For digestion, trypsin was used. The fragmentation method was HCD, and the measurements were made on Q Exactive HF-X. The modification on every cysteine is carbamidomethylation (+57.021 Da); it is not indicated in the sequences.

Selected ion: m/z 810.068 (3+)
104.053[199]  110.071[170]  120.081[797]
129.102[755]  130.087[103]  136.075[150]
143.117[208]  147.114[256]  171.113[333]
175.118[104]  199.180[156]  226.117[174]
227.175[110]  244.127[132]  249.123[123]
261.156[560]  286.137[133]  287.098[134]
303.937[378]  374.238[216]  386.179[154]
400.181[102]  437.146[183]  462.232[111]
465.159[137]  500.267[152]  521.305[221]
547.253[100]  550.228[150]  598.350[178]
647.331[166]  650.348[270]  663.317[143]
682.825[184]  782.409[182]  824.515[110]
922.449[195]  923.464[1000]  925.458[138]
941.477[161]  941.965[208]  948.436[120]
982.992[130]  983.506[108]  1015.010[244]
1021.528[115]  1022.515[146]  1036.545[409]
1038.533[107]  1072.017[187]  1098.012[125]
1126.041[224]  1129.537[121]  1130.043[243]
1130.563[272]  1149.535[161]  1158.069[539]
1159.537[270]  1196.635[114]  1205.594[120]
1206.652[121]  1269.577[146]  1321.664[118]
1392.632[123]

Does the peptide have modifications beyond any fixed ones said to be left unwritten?
Yes. Modification(s): deamidation on N3 and oxidation on M6.

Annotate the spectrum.
147.114 (y1) | 261.156 (y2) | 374.238 (y3) | 521.305 (y4) | 650.348 (y5) | 923.464 (y7) | 462.232 (y7++) | 1036.545 (y8) | 1206.652 (y10) | 1321.664 (y11) | 941.477 (y16++) | 1015.010 (y17++) | 1072.017 (y18++) | 1129.537 (y19++) | 1158.069 (y20++) | 171.113 (b2) | 286.137 (b3) | 400.181 (b4) | 547.253 (b5) | 1392.632 (b13) | 129.102 (y1-H2O) | 130.087 (y1-NH3) | 244.127 (y2-NH3) | 1149.535 (y20-NH3++) | 143.117 (a2) | 199.180 (int(II-CO)) | 227.175 (int(II)) | 287.098 (int(GN[+0.9840]N)) | 437.146 (int(CEF)) | 550.228 (int(LCEF)) | 104.053 (imm. M) | 120.081 (imm. F) | 1130.043 (y19++ isotope)

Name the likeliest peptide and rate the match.
IGN[+0.9840]NFM[+15.9949]DGLKDGIILCEFINK
Certainty: probable, 95%
Also possible: IGNN[+0.9840]FM[+15.9949]DGLKDGIILCEFINK (unlikely, 5%)
These differ only in where the modification sits.

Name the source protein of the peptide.
Calponin-1 (Cnn1, Q08091), residues 46 to 66.

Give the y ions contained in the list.
y1, y2, y3, y4, y5, y7, y8, y10, y11, y16, y17, y18, y19 and y20.

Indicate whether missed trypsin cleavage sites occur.
Yes: after K10 (1 in all).